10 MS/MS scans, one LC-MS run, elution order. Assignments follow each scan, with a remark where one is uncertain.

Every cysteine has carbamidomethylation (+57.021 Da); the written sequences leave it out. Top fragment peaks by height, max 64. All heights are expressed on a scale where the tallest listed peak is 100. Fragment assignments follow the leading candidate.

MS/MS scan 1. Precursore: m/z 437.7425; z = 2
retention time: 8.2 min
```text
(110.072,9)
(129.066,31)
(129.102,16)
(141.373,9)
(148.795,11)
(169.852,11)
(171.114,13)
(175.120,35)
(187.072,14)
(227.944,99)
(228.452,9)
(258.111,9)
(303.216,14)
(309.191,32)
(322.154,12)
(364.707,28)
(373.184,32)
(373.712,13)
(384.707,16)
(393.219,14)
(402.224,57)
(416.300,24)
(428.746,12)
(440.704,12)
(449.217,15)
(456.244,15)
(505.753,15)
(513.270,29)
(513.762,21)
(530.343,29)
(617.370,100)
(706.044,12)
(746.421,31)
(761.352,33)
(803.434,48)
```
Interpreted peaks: 129.066 b2; 175.120 y1; 187.072 internal GE; 258.111 b3; 303.216 y2; 309.191 y5 2+; 364.707 y6-H2O 2+; 373.712 y6 2+; 393.219 y7-H2O 2+; 402.224 y7 2+; 416.300 y3; 530.343 y4; 617.370 y5; 746.421 y6; 803.434 y7
Proposed peptides:
- AGESNLKR (99%)
Molecular formula: C35H63N13O13 | Taxon: Mus musculus | Measured neutral mass: 873.470 Da

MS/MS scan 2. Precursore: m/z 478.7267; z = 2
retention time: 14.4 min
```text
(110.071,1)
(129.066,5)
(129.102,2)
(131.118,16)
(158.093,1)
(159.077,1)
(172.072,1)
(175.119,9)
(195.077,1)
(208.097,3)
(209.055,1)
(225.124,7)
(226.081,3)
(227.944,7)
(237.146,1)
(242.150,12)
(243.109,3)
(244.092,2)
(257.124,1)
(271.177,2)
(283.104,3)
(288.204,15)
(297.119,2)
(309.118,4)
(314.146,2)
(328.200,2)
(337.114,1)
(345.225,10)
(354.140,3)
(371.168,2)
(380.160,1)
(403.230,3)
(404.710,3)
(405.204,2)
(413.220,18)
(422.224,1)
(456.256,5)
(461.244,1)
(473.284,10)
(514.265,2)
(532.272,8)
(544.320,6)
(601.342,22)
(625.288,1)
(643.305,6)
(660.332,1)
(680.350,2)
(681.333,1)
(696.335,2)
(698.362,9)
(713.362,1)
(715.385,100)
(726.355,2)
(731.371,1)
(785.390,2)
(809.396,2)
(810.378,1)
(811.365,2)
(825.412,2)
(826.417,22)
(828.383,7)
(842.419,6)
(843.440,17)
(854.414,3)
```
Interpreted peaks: 129.066 b2; 158.093 y1-NH3; 175.119 y1; 226.081 b3; 271.177 y2-NH3; 288.204 y2; 297.119 b4; 403.230 y3; 514.265 y4-H2O; 532.272 y4; 643.305 y5-NH3; 660.332 y5; 713.362 y6-H2O; 731.371 y6; 810.378 y7-H2O; 811.365 y7-NH3; 828.383 y7
Proposed peptides:
- GAD[-18.0106]AQEDLR (85%)
- none of these (15%)
Molecular formula: C38H61N13O16 | Measured neutral mass: 955.439 Da

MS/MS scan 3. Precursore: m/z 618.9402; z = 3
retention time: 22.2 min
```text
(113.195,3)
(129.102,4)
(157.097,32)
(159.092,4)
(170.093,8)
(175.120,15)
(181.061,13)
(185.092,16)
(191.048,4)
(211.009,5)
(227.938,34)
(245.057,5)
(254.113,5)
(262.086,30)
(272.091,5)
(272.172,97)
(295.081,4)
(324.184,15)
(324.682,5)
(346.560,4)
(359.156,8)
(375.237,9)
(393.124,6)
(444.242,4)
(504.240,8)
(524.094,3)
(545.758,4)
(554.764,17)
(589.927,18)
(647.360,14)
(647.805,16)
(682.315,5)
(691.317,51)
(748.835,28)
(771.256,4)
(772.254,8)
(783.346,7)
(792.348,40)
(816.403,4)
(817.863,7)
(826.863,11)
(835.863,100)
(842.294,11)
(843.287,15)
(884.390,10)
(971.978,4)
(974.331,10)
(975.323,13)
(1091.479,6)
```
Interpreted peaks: none made
Proposed peptides: unidentified
Measured neutral mass: 1853.799 Da

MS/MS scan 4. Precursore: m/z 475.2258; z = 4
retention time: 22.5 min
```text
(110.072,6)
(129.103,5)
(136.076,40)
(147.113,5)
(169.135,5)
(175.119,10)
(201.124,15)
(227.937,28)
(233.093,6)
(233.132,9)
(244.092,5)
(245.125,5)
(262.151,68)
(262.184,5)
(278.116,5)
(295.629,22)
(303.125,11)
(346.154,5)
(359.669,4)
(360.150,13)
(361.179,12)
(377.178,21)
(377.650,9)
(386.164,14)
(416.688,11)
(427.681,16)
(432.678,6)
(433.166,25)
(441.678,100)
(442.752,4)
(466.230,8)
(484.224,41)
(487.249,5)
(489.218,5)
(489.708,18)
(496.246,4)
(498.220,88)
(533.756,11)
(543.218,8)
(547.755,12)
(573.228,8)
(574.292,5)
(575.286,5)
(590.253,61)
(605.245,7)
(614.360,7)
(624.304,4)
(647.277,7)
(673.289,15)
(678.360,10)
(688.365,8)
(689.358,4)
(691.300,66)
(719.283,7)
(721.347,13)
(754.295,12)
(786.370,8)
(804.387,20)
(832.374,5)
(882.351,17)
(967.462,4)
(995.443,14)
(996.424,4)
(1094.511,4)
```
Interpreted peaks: 110.072 immonium H; 136.076 immonium Y; 175.119 y1; 244.092 internal DQ; 245.125 y2-NH3; 262.151 y2; 278.116 b2; 295.629 y6 2+; 346.154 y7 2+; 360.150 y3-NH3; 377.178 y3; 377.650 b6 2+; 432.678 b7-H2O 2+; 433.166 b7-NH3 2+; 441.678 b7 2+; 466.230 y13 3+; 489.218 b8-H2O 2+; 489.708 b8-NH3 2+; 498.220 b8 2+; 547.755 b9 2+; 573.228 y6-NH3; 590.253 y6; 673.289 y7-H2O; 691.300 y7; 754.295 b6; 786.370 y8-H2O; 804.387 y8; 882.351 b7; 995.443 b8; 1094.511 b9
Proposed peptides:
- YNHSHDQLVLTGSS[-18.0106]DSR (45%)
- YNHSHDQLVLTGS[-18.0106]SDSR (45%)
- none of these (10%)
These differ only in where the modification sits.
Measured neutral mass: 1896.874 Da

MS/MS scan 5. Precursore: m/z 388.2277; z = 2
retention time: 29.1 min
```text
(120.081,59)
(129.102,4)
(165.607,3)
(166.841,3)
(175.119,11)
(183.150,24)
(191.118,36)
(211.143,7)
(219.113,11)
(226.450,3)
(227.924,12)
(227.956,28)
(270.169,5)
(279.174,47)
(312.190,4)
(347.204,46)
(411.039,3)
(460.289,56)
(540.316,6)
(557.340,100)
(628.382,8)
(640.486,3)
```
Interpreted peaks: 120.081 immonium F; 175.119 y1; 183.150 internal PL-CO; 191.118 a2; 211.143 internal PL; 219.113 b2; 270.169 y5-H2O 2+; 279.174 y5 2+; 312.190 internal PLT; 347.204 y3; 460.289 y4; 540.316 y5-NH3; 557.340 y5; 628.382 y6
Proposed peptides:
- FAPLTAR (99%)
Molecular formula: C36H58N10O9 | Measured neutral mass: 774.441 Da

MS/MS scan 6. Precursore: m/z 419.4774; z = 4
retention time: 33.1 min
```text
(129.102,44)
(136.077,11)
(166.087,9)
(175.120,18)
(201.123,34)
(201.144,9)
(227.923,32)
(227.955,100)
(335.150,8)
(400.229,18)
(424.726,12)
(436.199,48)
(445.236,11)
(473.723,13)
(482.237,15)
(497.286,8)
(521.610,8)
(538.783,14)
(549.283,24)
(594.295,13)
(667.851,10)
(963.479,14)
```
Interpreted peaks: 175.120 y1; 201.123 a2; 335.150 y2; 424.726 y7 2+; 436.199 y3; 445.236 y11 3+; 473.723 y8-NH3 2+; 482.237 y8 2+; 538.783 y9 2+; 549.283 y4; 594.295 y10-H2O 2+; 963.479 y8
Proposed peptides:
- LDIKEIN[+0.9840]GNKITCR (98%)
Molecular formula: C70H123N21O24S | Measured neutral mass: 1673.880 Da

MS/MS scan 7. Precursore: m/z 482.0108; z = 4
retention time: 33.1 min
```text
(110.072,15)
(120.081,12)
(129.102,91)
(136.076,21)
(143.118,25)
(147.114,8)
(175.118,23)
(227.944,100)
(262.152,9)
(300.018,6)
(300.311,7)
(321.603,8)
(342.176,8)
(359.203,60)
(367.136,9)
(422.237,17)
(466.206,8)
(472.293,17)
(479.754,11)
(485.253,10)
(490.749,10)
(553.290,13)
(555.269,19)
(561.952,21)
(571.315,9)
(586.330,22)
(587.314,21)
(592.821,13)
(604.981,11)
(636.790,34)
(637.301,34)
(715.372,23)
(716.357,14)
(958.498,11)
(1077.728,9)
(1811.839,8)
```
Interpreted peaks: 110.072 immonium H; 120.081 immonium F; 175.118 y1; 262.152 y2; 342.176 y3-NH3; 359.203 y3; 367.136 internal DNH; 422.237 y7 2+; 466.206 internal VDNH; 472.293 y4; 479.754 y8 2+; 485.253 b12 3+; 553.290 y9 2+; 561.952 y14 3+; 586.330 y5; 715.372 y6; 958.498 y8
Proposed peptides:
- IKVDNHLFN[+0.9840]KENLPSR (90%)
- IKVDNHLFNKEN[+0.9840]LPSR (5%)
These differ only in where the modification sits.
Molecular formula: C85H137N25O26 | Measured neutral mass: 1924.014 Da

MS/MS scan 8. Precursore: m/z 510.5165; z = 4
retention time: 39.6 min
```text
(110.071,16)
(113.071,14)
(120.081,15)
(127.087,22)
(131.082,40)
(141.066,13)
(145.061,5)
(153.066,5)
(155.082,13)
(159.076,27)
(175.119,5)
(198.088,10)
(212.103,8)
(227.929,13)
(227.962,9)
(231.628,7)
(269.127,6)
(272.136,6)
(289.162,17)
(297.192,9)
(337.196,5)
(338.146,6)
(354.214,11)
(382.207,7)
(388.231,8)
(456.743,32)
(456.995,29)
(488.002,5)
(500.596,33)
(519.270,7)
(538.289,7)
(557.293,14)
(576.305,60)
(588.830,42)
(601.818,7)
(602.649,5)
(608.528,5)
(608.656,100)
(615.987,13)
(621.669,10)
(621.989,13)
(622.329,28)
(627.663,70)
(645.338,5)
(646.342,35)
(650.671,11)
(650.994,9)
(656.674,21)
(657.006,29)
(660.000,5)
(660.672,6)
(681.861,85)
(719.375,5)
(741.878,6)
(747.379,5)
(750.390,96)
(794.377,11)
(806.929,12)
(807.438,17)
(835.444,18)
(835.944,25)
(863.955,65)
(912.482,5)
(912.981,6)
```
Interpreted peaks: 110.071 immonium H; 120.081 immonium F; 127.087 internal GP-CO; 131.082 a2; 141.066 b2-H2O; 145.061 internal SG; 155.082 internal GP; 159.076 b2; 175.119 y1; 198.088 b3-H2O; 212.103 internal GPG; 269.127 internal GPGG; 272.136 y3-NH3; 289.162 y3; 388.231 y4; 456.743 y18 4+; 456.995 y18 4+ iso1; 500.596 y14 3+; 538.289 y15 3+; 557.293 y16 3+; 576.305 y17 3+; 588.830 y11 2+; 608.656 y18 3+; 622.329 y6; 627.663 y19 3+; 646.342 y12 2+; 656.674 y20 3+; 657.006 y20 3+ iso1; 681.861 y13 2+; 741.878 y14-NH3 2+; 750.390 y14 2+; 794.377 y8; 806.929 y15 2+; 807.438 y15 2+ iso1; 835.444 y16 2+; 835.944 y16 2+ iso1; 863.955 y17 2+; 912.482 y18 2+; 912.981 y18 2+ iso1
Proposed peptides:
- ASGPGGLHADLLRGDSFVGGR (99%)
Molecular formula: C87H139N29O28 | Taxon: Mus musculus | Measured neutral mass: 2038.037 Da

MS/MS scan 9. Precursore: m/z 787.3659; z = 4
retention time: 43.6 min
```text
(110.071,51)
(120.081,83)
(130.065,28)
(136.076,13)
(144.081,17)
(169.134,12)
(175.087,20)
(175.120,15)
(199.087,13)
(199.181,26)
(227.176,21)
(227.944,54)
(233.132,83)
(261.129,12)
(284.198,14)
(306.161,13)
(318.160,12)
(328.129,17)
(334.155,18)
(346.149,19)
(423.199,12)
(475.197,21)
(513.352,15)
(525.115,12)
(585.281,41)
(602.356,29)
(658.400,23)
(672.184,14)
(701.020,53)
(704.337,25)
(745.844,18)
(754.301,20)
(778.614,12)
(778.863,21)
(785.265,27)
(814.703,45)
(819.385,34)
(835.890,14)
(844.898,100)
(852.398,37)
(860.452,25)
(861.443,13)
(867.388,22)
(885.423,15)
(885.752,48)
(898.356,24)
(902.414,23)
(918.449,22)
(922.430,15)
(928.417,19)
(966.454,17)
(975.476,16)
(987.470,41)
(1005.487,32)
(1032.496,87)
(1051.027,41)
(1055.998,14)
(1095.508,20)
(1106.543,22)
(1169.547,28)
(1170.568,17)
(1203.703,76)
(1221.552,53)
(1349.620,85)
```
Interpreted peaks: 110.071 immonium H; 120.081 immonium F; 136.076 immonium Y; 175.120 y1; 306.161 a2; 334.155 b2; 585.281 y10 2+; 658.400 y5; 745.844 y13 2+; 835.890 y15-H2O 2+; 844.898 y15 2+; 860.452 y7; 902.414 y16 2+; 975.476 y8; 1032.496 y9; 1169.547 y10
Proposed peptides:
- FWEVISDEHSIDPTGTYHGDSDLQLER (40%)
- none of these (60%)
Measured neutral mass: 3145.434 Da

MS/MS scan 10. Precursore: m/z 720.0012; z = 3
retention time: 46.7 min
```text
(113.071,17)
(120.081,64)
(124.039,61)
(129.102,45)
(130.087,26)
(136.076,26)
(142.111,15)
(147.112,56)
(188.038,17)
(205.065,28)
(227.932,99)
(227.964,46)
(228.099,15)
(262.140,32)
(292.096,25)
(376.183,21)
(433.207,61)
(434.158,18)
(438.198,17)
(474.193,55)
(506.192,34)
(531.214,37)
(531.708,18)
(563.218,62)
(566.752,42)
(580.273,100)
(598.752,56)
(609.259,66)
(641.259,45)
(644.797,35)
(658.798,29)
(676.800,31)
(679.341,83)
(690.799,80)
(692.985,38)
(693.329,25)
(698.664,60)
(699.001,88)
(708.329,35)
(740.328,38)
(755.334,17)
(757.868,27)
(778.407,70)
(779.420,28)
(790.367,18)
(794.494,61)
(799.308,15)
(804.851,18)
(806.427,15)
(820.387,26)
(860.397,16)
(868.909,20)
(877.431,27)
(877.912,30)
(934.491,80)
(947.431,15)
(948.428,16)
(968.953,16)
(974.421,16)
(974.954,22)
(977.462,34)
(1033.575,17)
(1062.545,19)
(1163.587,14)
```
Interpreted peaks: 120.081 immonium F; 129.102 y1-H2O; 130.087 y1-NH3; 147.112 y1; 205.065 b2; 228.099 b3-CH4SO; 262.140 y2; 292.096 b3; 376.183 y3; 433.207 y4; 580.273 y5; 679.341 y6; 698.664 precursor-CH4SO 3+; 699.001 precursor-CH4SO 3+ iso1; 755.334 y14-NH3 2+; 778.407 y7; 799.308 b7; 820.387 y15 2+; 868.909 y16-NH3 2+; 934.491 y9; 968.953 y18-NH3 2+; 977.462 y18 2+; 1033.575 y10
Proposed peptides:
- GM[+15.9949]SLNLEPDNVGVVVFGNDK + a potassium ion in place of a proton (+37.956 Da) (site open) (90%)
Measured neutral mass: 2156.982 Da

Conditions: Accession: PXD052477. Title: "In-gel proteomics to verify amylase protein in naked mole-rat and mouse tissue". The study covers Mus musculus and Heterocephalus glaber. Conditions of this sample: extract: in-gel tryptic digest. Digested with trypsin. Spectra were recorded on Orbitrap Exploris 480 using HCD fragmentation.